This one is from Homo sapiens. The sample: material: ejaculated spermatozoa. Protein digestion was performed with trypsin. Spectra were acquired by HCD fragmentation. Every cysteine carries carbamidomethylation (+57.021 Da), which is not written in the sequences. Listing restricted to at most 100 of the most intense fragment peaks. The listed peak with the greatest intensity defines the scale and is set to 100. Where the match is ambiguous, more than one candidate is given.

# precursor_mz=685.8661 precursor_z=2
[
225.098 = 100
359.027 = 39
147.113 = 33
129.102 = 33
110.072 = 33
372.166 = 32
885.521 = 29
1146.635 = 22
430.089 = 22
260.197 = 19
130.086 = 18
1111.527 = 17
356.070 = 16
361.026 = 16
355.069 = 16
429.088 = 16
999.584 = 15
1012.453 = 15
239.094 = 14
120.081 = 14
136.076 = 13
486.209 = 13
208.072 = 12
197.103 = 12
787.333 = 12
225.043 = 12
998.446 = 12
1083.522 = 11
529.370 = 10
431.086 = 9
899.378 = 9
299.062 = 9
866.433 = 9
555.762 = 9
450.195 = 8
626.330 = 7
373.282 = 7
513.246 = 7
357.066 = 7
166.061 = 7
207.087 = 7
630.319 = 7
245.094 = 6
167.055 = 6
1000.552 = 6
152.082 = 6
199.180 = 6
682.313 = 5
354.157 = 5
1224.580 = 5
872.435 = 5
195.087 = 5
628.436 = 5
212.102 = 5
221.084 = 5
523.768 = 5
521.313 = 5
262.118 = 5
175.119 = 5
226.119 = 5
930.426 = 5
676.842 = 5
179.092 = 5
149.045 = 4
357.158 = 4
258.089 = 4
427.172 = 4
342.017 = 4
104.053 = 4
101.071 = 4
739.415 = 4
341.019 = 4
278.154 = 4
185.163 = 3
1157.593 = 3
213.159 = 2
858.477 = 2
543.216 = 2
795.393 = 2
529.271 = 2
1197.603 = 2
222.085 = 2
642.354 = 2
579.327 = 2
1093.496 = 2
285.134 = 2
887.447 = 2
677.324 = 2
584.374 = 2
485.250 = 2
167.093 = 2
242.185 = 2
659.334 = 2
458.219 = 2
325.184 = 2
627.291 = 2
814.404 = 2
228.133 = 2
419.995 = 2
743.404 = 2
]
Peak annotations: 147.11 [y1] | 260.20 [y2] | 373.28 [y3] | 529.37 [y5] | 628.44 [y6] | 885.52 [y8] | 1146.64 [y10] | 642.35 [y11²⁺] | 225.10 [b2] | 372.17 [b3] | 486.21 [b4] | 899.38 [b8] | 450.20 [b8²⁺] | 998.45 [b9] | 1111.53 [b10] | 129.10 [y1-H2O] | 130.09 [y1-NH3] | 242.19 [y2-H2O] | 207.09 [b2-H2O] | 354.16 [b3-H2O] | 197.10 [a2] | 185.16 [int VL-CO] | 212.10 [int NP] | 213.16 [int VL] | 258.09 [int PC] | 262.12 [int FN] | 285.13 [int HF] | 357.16 [int PCV] | 513.25 [int PCVGV] | 626.33 [int PCVGVL] | 110.07 [immonium H] | 120.08 [immonium F]
Match: SHFNPCVGVLIK
Probability: 99%
Modifications: only the fixed ones; Formula: C62H99N17O16S; Theoretical neutral mass: 1369.7176 Da; Mass error: +0.0 ppm; Intensity explained: 52%; Backbone bonds with an ion: 10 of 11; Organism: Homo sapiens; Order not fixed by the main ion series: P5-C6